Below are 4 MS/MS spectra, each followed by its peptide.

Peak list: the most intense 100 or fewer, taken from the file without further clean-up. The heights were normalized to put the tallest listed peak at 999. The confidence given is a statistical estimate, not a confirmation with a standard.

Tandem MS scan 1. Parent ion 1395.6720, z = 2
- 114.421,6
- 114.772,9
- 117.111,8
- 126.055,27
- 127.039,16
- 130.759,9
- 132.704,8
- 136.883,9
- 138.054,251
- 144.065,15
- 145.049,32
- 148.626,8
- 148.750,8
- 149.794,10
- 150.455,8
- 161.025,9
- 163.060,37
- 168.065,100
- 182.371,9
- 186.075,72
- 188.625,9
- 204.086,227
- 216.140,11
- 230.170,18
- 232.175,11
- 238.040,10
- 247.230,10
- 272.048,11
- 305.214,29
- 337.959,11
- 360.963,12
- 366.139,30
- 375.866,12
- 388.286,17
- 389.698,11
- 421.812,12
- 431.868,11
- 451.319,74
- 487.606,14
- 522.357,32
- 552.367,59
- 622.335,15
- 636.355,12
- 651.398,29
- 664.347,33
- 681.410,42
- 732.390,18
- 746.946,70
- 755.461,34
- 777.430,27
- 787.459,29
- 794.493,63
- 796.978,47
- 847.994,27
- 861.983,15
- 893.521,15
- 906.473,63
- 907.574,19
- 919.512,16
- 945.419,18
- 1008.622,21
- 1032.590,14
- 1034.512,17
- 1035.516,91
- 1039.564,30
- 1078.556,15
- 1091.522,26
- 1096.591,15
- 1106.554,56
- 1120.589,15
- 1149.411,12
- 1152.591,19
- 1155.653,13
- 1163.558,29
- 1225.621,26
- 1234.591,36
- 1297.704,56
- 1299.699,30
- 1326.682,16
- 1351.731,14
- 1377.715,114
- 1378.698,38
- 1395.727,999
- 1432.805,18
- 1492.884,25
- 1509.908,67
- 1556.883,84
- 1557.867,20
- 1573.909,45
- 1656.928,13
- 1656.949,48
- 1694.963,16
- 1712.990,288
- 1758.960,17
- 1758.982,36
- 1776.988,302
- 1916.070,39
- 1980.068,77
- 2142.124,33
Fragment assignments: y1 (451.319) | y2 (552.367) | y3 (681.410) | y4 (794.493) | y5 (907.574) | y6 (1008.622) | y7 (1155.653) | HexNAc fragment (138.054) | HexNAc fragment (144.065) | HexNAc-2H2O (168.065) | HexNAc-H2O (186.075) | HexNAc (204.086) | HexHexNAc (366.139) | Y0++ (787.459) | Y4++ (1152.591) | Y0 (1573.909) | Y1 (1776.988) | Y2 (1980.068) | Y3 (2142.124) | whole tag (305.214)
ID: [TMTpro]-N[Glycan:HexNAc2Hex5]M[Oxidation]TILETK[TMTpro] [high, 90%]
Modified residues: a TMTpro tag on the N-terminus, an N-glycan of composition HexNAc2Hex5 on N1, oxidation on M2 and a TMTpro tag on K8
Molecular formula: C102[13C]14H198N14[15N]4O56S
Theoretical neutral mass: 2789.3271 Da
Error: +0.8 ppm
Residues the ladder does not order: none

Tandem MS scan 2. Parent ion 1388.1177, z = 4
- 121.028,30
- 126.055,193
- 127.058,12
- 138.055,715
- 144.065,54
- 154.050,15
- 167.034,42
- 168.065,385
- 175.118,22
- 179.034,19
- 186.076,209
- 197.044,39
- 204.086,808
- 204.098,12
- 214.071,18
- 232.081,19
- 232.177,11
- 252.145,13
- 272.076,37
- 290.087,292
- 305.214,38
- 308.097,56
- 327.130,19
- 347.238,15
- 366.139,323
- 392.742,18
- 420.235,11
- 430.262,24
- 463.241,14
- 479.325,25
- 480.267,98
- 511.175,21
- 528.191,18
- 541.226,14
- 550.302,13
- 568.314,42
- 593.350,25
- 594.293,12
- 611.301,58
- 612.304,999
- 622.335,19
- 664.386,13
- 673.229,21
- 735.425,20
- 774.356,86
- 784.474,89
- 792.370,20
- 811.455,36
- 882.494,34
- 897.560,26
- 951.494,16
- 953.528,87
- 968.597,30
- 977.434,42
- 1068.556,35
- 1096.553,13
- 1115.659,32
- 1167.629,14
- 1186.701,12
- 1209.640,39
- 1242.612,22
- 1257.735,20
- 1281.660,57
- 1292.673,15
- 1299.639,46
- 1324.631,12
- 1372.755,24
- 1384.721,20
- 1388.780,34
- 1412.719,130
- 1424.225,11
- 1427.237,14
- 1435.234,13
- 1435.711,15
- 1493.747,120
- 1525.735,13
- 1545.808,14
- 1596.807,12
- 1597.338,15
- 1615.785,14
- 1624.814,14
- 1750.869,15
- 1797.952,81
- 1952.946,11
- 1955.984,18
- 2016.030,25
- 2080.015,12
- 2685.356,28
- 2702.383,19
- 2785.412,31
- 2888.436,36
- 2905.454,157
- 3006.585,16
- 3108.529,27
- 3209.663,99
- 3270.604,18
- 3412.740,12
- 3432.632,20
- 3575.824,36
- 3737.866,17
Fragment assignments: y1 (175.118) | y4 (480.267) | y5 (593.350) | y6 (664.386) | y7 (811.455) | y8 (882.494) | y9 (953.528) | y10 (1068.556) | y11 (1167.629) | y12 (1281.660) | y14 (1493.747) | y17 (1750.869) | b8 (1096.553) | b9 (1209.640) | y4-NH3 (463.241) | HexNAc fragment (138.055) | HexNAc fragment (144.065) | HexNAc-2H2O (168.065) | HexNAc-H2O (186.076) | HexNAc (204.086) | HexHexNAc (366.139) | Hex2HexNAc (528.191) | Y0 (2702.383) | Y1 (2905.454) | Y2 (3108.529) | Y3 (3270.604) | Y4 (3432.632) | int PDN (327.130) | int PDNVD (541.226) | whole tag (305.214)
ID: [TMTpro]-NISEGFSGIPDNVDAAFALPAHR with an N-glycan of about 2847 Da, composition not settled [high, 90%]

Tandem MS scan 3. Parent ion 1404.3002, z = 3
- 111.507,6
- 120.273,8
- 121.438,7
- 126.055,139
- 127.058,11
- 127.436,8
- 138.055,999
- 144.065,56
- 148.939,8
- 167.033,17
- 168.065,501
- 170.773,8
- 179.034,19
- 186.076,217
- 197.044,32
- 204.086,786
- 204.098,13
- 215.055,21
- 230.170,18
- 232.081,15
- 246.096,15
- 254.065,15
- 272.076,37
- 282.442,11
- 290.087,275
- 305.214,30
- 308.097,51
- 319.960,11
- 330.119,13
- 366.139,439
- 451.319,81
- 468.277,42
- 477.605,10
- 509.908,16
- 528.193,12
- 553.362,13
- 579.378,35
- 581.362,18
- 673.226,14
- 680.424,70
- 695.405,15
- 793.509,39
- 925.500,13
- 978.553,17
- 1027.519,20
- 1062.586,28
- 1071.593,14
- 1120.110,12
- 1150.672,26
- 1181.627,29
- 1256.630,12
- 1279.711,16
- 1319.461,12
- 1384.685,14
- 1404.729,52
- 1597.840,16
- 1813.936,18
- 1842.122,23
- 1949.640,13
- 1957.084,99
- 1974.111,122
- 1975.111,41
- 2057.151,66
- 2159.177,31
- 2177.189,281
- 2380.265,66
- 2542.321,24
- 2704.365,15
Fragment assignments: y1 (451.319) | y2 (579.378) | y3 (680.424) | y4 (793.509) | y7 (1150.672) | y8 (1279.711) | b1 (468.277) | b2 (581.362) | b3 (695.405) | b5 (925.500) | a2 (553.362) | HexNAc fragment (138.055) | HexNAc fragment (144.065) | HexNAc-2H2O (168.065) | HexNAc-H2O (186.076) | HexNAc (204.086) | NeuGc-H2O (290.087) | NeuGc (308.097) | HexHexNAc (366.139) | Hex2HexNAc (528.193) | Y0 (1974.111) | Y1 (2177.189) | Y2 (2380.265) | Y3 (2542.321) | Y4 (2704.365) | whole tag (305.214) | Y0 M+1 (1975.111)
ID: [TMTpro]-YLN[Glycan:HexNAc4Hex5NeuGc2]ETQQLTQK[TMTpro] [high, 90%]
Modified residues: a TMTpro tag on the N-terminus, an N-glycan of composition HexNAc4Hex5NeuGc2 on N3 and a TMTpro tag on K11
Molecular formula: C159[13C]14H282N24[15N]4O90
Theoretical neutral mass: 4209.8702 Da
Error: +2.0 ppm
Residues the ladder does not order: none

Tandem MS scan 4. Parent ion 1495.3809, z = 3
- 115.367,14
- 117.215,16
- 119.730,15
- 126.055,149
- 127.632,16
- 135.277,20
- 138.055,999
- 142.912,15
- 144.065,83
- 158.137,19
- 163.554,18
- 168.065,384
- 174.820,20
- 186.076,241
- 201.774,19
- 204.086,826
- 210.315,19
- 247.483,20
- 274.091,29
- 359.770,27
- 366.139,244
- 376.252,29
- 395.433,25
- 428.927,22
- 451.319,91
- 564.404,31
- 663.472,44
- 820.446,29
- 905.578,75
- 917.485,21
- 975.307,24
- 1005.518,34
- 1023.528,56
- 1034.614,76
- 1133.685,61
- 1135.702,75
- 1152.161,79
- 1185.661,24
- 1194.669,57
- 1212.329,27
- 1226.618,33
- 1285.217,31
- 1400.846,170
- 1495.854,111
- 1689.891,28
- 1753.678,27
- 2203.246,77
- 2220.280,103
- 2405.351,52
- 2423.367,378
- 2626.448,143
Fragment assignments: y1 (451.319) | y2 (564.404) | y3 (663.472) | y6 (905.578) | y7 (1034.614) | y8 (1133.685) | y11 (1400.846) | b1 (376.252) | b5 (820.446) | HexNAc fragment (138.055) | HexNAc fragment (144.065) | HexNAc-2H2O (168.065) | HexNAc-H2O (186.076) | HexNAc (204.086) | HexHexNAc (366.139) | Y1+Fuc++ (1285.217) | Y0 (2220.280) | Y1 (2423.367) | Y2 (2626.448)
ID: [TMTpro]-ANTTQPGIVEGGQVLK[TMTpro] with an N-glycan of about 2264 Da, composition not settled [high, 90%]

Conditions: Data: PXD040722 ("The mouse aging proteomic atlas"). The sample comes from Mus musculus. The enzyme used for digestion was trypsin. MS/MS acquired on Orbitrap Fusion Lumos.